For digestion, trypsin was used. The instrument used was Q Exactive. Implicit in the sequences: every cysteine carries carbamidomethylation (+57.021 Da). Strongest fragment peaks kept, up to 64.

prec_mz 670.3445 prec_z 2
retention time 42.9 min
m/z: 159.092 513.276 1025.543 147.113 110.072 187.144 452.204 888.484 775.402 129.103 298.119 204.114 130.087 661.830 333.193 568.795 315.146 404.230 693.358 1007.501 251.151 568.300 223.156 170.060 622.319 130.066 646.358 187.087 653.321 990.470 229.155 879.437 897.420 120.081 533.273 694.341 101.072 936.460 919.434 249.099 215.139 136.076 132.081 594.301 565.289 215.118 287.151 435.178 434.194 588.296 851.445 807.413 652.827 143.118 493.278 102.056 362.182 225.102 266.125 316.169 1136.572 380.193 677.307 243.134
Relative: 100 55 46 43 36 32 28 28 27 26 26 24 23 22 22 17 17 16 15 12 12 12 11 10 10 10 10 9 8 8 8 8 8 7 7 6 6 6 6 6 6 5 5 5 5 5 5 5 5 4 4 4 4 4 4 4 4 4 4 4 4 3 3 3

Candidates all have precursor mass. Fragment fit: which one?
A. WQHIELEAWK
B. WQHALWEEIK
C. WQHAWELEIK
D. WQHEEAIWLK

A: WQHIELEAWK. The counts of b and y ions that match are 15 for A, 6 for B, 6 for C and 6 for D.

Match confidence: near certain
What each peak is: immonium Q = 101.072; immonium E = 102.056; immonium H = 110.072; y1-H2O = 129.103; y1-NH3 = 130.087; y1 = 147.113; immonium W = 159.092; internal-IE-CO = 215.139; internal-HI-CO = 223.156; internal-IE = 243.134; internal-HI = 251.151; internal-QH = 266.125; a2 = 287.151; b2-NH3 = 298.119; b2 = 315.146; y2-NH3 = 316.169; y2 = 333.193; internal-HIE-H2O = 362.182; internal-HIE = 380.193; y3 = 404.230; b3-H2O = 434.194; b3-NH3 = 435.178; b3 = 452.204; internal-HIEL = 493.278; y8^2 = 513.276; y4 = 533.273; b4 = 565.289; y9-H2O^2 = 568.300; y9-NH3^2 = 568.795; y5 = 646.358; p-NH3^2 = 661.830; b5-NH3 = 677.307; y6 = 775.402; b6 = 807.413; y7 = 888.484; b7-NH3 = 919.434; b7 = 936.460; b8-NH3 = 990.470; b8 = 1007.501; y8 = 1025.543; y9-NH3 = 1136.572